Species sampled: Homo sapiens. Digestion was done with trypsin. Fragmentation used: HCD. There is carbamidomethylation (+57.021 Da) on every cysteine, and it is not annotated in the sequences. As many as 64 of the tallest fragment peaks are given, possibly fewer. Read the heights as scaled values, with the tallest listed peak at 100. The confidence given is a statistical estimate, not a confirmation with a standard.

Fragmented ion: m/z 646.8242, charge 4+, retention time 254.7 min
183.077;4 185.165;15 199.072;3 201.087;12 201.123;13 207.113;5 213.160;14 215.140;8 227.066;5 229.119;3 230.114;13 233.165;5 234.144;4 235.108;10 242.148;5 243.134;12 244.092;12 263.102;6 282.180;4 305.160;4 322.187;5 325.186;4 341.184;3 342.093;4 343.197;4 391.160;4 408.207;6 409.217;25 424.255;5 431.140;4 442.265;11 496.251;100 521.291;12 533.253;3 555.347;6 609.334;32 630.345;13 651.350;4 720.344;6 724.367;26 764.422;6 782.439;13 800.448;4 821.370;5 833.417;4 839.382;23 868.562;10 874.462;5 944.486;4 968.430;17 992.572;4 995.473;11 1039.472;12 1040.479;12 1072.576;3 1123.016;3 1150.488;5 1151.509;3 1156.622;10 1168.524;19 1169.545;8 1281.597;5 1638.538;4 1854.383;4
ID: VLTQIGTSIQDFIEAEDDLSSFR (confidence 0.99)
Mods: none
Formula: C113H178N28O41
Calculated monoisotopic mass: 2583.2704 Da
Error: -1.1 ppm
Share of listed intensity explained: 77%
Backbone bonds with an ion: 15 of 22
Protein: Periostin (POSTN, Q15063)
Organism: Homo sapiens
Residues the ladder does not order: V1-L2, T3-Q4, G6-S8, I9-D11, F22-R23
Fragment ions:
183.077;4(int(EA-H2O)) 185.165;15(a2) 199.072;3(unassigned) 201.087;12(int(EA)) 201.123;13(int(SI)) 207.113;5(int(SF-CO)) 213.160;14(b2) 215.140;8(int(LT)) 227.066;5(unassigned) 229.119;3(int(DL)) 230.114;13(int(TQ)) 233.165;5(unassigned) 234.144;4(unassigned) 235.108;10(int(SF)) 242.148;5(int(QI)) 243.134;12(int(IE)) 244.092;12(int(QD)) 263.102;6(int(DF)) 282.180;4(unassigned) 305.160;4(y2-NH3) 322.187;5(y2) 325.186;4(int(LTQ-H2O)) 341.184;3(unassigned) 342.093;4(unassigned) 343.197;4(int(LTQ)) 391.160;4(int(QDF)) 408.207;6(unassigned) 409.217;25(y3) 424.255;5(b4-H2O) 431.140;4(int(AEDD)) 442.265;11(b4) 496.251;100(y4) 521.291;12(unassigned) 533.253;3(unassigned) 555.347;6(b5) 609.334;32(y5) 630.345;13(unassigned) 651.350;4(unassigned) 720.344;6(unassigned) 724.367;26(y6) 764.422;6(unassigned) 782.439;13(b8-H2O) 800.448;4(b8) 821.370;5(y7-H2O) 833.417;4(unassigned) 839.382;23(y7) 868.562;10(unassigned) 874.462;5(unassigned) 944.486;4(unassigned) 968.430;17(y8) 992.572;4(unassigned) 995.473;11(unassigned) 1039.472;12(y9) 1040.479;12(y9 isotope) 1072.576;3(unassigned) 1123.016;3(unassigned) 1150.488;5(y10-H2O) 1151.509;3(unassigned) 1156.622;10(b11) 1168.524;19(y10) 1169.545;8(unassigned) 1281.597;5(y11) 1638.538;4(unassigned) 1854.383;4(unassigned)